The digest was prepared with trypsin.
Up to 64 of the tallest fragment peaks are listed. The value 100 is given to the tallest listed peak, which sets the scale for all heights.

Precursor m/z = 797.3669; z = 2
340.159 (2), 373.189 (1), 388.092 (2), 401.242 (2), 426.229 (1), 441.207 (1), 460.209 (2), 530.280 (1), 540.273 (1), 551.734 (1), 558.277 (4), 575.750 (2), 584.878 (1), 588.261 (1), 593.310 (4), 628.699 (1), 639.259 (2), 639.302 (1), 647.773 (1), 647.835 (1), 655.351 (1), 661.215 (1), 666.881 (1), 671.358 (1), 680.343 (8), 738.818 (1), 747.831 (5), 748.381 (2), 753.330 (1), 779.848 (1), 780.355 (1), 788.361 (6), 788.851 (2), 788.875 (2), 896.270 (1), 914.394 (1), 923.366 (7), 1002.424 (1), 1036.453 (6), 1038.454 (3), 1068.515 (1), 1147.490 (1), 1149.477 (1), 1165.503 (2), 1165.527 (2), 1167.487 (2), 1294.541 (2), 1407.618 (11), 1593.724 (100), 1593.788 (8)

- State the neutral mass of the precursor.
  By the relation M = (m/z − 1.00728) × 2, M is 1592.719 Da.

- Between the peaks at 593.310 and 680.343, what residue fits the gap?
  The residue mass of serine (S) is 87.032, which matches the gap of 87.033.

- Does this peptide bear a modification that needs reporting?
  Yes. To report: phosphorylation on Y7 and carbamidomethylation on C10.

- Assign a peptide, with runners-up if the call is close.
  VSLEEIY[+79.9663]SGC[+57.0215]TKK
Certainty: 99%

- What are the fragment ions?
  y5 = 593.310 | y6 = 680.343 | y7 = 923.366 | y8 = 1036.453 | y9 = 1165.503 | y10 = 1294.541 | y10(2+) = 647.773 | y11 = 1407.618 | y12(2+) = 747.831 | b5 = 558.277 | b6 = 671.358 | b7 = 914.394 | y9-H2O = 1147.490 | y10-NH3(2+) = 639.259 | y12-H2O(2+) = 738.818 | b5-H2O = 540.273 | a5 = 530.280 | precursor-H3PO4(2+) = 748.381 | precursor-H2O(2+) = 788.361 | precursor-NH3(2+) = 788.851 | precursor = 1593.724 | internal-Y[+79.9663]SG = 388.092

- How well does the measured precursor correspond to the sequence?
  We calculate m/z 797.3651, so the error is +2.2 ppm.

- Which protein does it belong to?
  DnaJ homolog subfamily B member 1 (DNAJB1, P25685), residues 170 to 182.

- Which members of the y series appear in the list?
  y5, y6, y7, y8, y9, y10, y11 and y12.

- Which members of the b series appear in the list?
  b5, b6 and b7.